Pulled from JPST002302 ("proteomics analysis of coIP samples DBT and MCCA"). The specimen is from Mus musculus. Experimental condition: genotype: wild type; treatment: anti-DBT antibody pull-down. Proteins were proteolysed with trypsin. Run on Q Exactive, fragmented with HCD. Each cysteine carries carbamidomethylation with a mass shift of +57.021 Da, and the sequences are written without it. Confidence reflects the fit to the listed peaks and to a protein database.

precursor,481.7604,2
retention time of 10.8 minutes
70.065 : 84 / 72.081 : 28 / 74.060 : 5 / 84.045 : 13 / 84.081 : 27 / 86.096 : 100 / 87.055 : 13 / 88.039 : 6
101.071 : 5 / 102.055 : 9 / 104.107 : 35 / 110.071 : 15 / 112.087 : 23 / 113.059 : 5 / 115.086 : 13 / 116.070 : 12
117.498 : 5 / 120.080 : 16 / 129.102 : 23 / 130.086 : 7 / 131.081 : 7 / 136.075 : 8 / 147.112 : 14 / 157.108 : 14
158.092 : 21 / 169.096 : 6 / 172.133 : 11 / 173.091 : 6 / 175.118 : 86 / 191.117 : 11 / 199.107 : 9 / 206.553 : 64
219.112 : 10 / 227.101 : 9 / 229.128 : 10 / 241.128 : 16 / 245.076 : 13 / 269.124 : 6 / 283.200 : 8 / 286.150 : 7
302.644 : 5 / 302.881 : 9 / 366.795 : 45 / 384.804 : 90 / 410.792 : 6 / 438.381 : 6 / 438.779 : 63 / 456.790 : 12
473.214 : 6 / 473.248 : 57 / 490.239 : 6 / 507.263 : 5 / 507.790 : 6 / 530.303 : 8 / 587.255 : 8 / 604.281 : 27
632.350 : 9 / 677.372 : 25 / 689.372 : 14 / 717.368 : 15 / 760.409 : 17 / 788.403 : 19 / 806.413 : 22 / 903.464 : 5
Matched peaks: 84.05: immonium E-H2O, 86.10: immonium L/I, 87.06: immonium N, 102.06: immonium E, 112.09: immonium R-NH3, 120.08: immonium F, 157.11: y1-H2O+, 158.09: y1-NH3+, 175.12: y1+, 229.13: y2-NH3+, 269.12: b2-NH3+, 286.15: b2+, 302.64: b5++, 473.21: b4-NH3+, 473.25: parent-NH3++, 490.24: b4+, 530.30: y5+, 587.26: b5-NH3+, 604.28: b5+, 677.37: y6+, 689.37: a6+, 717.37: b6+, 760.41: a7+, 788.40: b7+, 806.41: y7+
Peptide matches: {"REFGNLAR": "99%"}
Mods: none; Chemical formula: C41H67N15O12; Calculated monoisotopic mass: 961.5094 Da; Mass error: -3.2 ppm; From protein: Cytochrome b-c1 complex subunit 8 (Uqcrq, Q9CQ69); Protein positions: 3-10; Residues the ladder does not order: none